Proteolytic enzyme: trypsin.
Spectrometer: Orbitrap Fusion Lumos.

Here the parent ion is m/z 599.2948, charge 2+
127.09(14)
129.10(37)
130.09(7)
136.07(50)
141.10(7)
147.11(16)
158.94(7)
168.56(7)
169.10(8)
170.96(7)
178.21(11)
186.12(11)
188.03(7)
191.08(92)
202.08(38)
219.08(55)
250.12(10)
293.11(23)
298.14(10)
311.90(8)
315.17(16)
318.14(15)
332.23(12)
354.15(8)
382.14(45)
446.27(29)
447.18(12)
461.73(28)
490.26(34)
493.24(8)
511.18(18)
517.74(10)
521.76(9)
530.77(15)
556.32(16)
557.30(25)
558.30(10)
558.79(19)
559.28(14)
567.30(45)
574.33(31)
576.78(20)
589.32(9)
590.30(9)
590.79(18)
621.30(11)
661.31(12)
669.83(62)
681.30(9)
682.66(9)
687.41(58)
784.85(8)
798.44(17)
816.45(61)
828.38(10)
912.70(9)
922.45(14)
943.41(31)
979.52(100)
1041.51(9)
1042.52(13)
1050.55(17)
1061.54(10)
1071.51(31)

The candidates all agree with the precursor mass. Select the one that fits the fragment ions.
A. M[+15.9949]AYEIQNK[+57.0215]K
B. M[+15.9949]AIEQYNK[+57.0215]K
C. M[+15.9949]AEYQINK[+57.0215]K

A, which is M[+15.9949]AYEIQNK[+57.0215]K. Ion types: b and y; matched: 12 for A, 7 for B and 9 for C.

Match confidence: 0.90
Peak identities:
147.11 y(1) +K
332.23 y(2) +K[+57.0215]
446.27 y(3) +N
574.33 y(4) +Q
687.41 y(5) +I
816.45 y(6) +E
979.52 y(7) +Y
490.26 y(7)(2+)
1050.55 y(8) +A
219.08 b(2) +M[+15.9949]A
382.14 b(3) +Y
511.18 b(4) +E
129.10 y(1)-H2O
130.09 y(1)-NH3
556.32 y(4)-H2O
557.30 y(4)-NH3
798.44 y(6)-H2O
318.14 b(3)-CH4SO
447.18 b(4)-CH4SO
517.74 b(8)-NH3(2+)
191.08 a(2)
354.15 a(3)
567.30 parent-CH4SO(2+)
293.11 int. YE
136.07 imm(Y)